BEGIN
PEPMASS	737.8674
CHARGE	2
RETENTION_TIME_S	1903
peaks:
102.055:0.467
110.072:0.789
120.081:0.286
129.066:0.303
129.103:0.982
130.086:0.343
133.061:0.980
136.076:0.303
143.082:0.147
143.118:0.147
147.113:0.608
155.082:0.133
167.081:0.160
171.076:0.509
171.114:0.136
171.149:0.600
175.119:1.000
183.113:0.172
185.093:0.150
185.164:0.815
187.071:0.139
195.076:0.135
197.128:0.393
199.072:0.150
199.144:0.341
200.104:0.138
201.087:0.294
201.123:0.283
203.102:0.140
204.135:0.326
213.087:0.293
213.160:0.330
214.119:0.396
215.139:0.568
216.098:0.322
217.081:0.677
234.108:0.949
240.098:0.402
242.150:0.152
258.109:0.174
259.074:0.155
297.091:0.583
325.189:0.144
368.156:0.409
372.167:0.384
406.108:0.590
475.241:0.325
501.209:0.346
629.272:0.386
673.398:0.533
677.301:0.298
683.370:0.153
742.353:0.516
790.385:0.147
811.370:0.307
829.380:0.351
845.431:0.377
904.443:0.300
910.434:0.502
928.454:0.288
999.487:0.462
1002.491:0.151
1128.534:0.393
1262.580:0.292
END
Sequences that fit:
  LVTEQNLSDNWR 90%
Modifications: none
Formula: C63H99N19O22
Theoretical neutral mass: 1473.7212 Da
Share of listed intensity explained: 15%
Bond coverage: 5 of 11
Organism: Felis catus
Residues the ladder does not order: L1-V2, T3-N6, S8-D9, N10-W11
Matched peaks:
  102.06 imm(E)
  175.12 y1+
  185.16 a2+
  213.16 b2+
  475.24 y3+
  677.30 y5+
  790.39 y6+
  1262.58 y10+

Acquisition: The sample material stems from Felis catus. Sample details: material: brain tissue; health: healthy. The sample was digested using trypsin. These are HCD spectra acquired on Q Exactive HF.